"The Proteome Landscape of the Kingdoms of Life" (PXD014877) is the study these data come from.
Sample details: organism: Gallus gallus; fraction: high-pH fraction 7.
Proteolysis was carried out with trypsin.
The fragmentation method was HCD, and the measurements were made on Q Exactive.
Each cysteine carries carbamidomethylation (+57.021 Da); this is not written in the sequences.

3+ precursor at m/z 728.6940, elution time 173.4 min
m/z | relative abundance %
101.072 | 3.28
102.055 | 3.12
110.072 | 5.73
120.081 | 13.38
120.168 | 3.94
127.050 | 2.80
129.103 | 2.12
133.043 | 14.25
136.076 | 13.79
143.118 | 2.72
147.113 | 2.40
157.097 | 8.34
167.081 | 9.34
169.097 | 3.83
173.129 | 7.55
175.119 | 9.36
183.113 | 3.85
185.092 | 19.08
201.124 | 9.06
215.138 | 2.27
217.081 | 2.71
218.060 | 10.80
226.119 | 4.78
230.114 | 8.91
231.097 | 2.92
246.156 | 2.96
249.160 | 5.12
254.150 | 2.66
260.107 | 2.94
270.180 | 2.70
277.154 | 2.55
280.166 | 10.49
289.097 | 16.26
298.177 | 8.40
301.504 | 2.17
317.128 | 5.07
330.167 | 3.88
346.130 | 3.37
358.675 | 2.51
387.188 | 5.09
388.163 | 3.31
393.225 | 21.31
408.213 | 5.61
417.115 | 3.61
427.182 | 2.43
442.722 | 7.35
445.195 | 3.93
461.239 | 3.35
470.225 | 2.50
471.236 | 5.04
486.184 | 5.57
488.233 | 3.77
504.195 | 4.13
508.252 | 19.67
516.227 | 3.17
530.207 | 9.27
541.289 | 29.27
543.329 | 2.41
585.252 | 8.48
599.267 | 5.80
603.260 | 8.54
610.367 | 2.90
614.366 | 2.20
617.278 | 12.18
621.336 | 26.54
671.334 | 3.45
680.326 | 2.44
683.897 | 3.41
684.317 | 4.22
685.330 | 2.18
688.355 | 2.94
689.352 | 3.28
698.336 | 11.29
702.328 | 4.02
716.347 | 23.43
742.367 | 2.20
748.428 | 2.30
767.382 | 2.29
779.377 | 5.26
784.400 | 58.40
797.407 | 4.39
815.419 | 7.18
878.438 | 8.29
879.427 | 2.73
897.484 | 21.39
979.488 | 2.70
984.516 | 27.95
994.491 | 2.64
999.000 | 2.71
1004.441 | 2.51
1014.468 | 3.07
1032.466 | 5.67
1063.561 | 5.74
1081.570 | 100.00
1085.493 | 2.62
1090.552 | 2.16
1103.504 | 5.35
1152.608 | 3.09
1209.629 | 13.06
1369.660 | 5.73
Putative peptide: LSADTEVVCGAPSIYLDFAR
Estimated confidence: 0.99
PTMs: only the fixed ones; Theoretical neutral mass: 2183.0569 Da; Mass error: +1.5 ppm; Matched intensity: 79%; Source protein: Triosephosphate isomerase (TPI1, P00940); Position in protein: 33-52; Species: Gallus gallus; Order not fixed by the main ion series: L1-S2, A3-D4
Assigned peaks:
175.119 → y1
246.156 → y2
393.225 → y3
508.252 → y4
621.336 → y5
784.400 → y6
897.484 → y7
984.516 → y8
1081.570 → y9
541.289 → y9++
1152.608 → y10
1209.629 → y11
1369.660 → y12
685.330 → y12++
201.124 → b2
387.188 → b4
488.233 → b5
617.278 → b6
716.347 → b7
815.419 → b8
1032.466 → b10
1103.504 → b11
1063.561 → y9-H2O
183.113 → b2-H2O
254.150 → b3-H2O
470.225 → b5-H2O
599.267 → b6-H2O
698.336 → b7-H2O
797.407 → b8-H2O
1085.493 → b11-H2O
173.129 → a2
688.355 → a7
157.097 → internal PS-CO
167.081 → internal PS-H2O
169.097 → internal AP
185.092 → internal PS
217.081 → internal DT
218.060 → internal CG
226.119 → internal GAP
231.097 → internal TE
249.160 → internal IY-CO
260.107 → internal VC
277.154 → internal IY
280.166 → internal PSI-H2O
289.097 → internal CGA
298.177 → internal PSI
317.128 → internal VCG
330.167 → internal TEV
388.163 → internal VCGA
445.195 → internal DTEV
461.239 → internal PSIY
689.352 → internal PSIYLD
102.055 → imm(E)
120.081 → imm(F)
133.043 → imm(C(cam))
136.076 → imm(Y)